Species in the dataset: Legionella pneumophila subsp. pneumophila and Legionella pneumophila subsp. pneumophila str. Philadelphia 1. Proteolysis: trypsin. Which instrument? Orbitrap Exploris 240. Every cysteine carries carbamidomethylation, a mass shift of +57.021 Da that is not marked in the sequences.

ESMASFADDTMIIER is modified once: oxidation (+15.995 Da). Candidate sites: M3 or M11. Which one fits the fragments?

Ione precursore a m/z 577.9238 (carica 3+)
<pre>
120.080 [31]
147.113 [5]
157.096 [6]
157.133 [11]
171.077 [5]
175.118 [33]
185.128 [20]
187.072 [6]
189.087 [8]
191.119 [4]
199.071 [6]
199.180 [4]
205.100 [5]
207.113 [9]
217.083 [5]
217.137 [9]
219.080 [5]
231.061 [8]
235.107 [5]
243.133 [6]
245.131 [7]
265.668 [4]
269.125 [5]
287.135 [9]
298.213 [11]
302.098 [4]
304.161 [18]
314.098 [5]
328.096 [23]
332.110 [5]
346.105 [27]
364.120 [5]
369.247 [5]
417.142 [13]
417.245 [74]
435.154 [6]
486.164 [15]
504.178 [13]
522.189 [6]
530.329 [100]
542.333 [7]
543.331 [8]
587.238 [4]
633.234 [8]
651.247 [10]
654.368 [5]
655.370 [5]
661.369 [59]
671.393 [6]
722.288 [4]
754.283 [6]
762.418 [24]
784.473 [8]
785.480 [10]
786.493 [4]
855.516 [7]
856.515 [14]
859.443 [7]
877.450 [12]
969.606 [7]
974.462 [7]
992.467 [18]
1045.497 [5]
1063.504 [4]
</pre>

A modification at M3 accounts for y5+ at 661.369, y6+ at 762.418 and y8+ at 992.467, whereas one at M11 does not. The modification lies on M3, hence ESM(ox)ASFADDTMIIER.

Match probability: 0.99
Fragment annotation: 175.12 y1+; 304.16 y2+; 417.25 y3+; 530.33 y4+; 265.67 y4++; 661.37 y5+; 762.42 y6+; 877.45 y7+; 992.47 y8+; 1063.50 y9+; 217.08 b2+; 364.12 b3+; 435.15 b4+; 522.19 b5+; 287.14 y2-NH3+; 859.44 y7-H2O+; 974.46 y8-H2O+; 1045.50 y9-H2O+; 199.07 b2-H2O+; 346.11 b3-H2O+; 417.14 b4-H2O+; 504.18 b5-H2O+; 651.25 b6-H2O+; 722.29 b7-H2O+; 189.09 a2+; 187.07 int. AD; 207.11 int. SF-CO; 217.14 int. MI-CO; 219.08 int. M(ox)A; 231.06 int. DD; 235.11 int. SF; 243.13 int. IE; 245.13 int. MI; 302.10 int. ADD; 314.10 int. DDT-H2O; 332.11 int. DDT; 120.08 imm(F)